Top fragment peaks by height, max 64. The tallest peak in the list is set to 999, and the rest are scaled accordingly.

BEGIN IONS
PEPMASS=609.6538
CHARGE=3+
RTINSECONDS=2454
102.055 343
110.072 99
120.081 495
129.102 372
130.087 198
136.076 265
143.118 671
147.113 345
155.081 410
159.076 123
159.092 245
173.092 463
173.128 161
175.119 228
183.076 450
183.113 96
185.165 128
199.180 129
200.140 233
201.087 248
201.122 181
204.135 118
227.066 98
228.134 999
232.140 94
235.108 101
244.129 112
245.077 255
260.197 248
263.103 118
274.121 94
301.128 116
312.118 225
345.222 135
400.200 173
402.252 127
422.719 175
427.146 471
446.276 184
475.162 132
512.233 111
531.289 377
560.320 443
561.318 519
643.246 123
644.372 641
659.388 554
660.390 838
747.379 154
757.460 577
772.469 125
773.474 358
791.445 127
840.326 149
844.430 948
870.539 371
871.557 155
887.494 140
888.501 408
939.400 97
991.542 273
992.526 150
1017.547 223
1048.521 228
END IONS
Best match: [+57.0215]-AC[+57.0215]ADPAAGSVILLENLR, probability 50%; AC[+57.0215]AD[+57.0215]PAAGSVILLENLR, probability 25%
Peak labels for the leading candidate:
175.119,y1
402.252,y3
531.289,y4
644.372,y5
757.460,y6
870.539,y7
475.162,b4
643.246,b6
840.326,b9-H2O
939.400,b10-H2O
102.055,imm. E

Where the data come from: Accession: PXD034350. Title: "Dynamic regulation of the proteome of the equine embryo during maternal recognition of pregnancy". Organism(s): Equus caballus. The digesting enzyme was trypsin. Acquisition details: instrument Q Exactive HF, fragmentation HCD.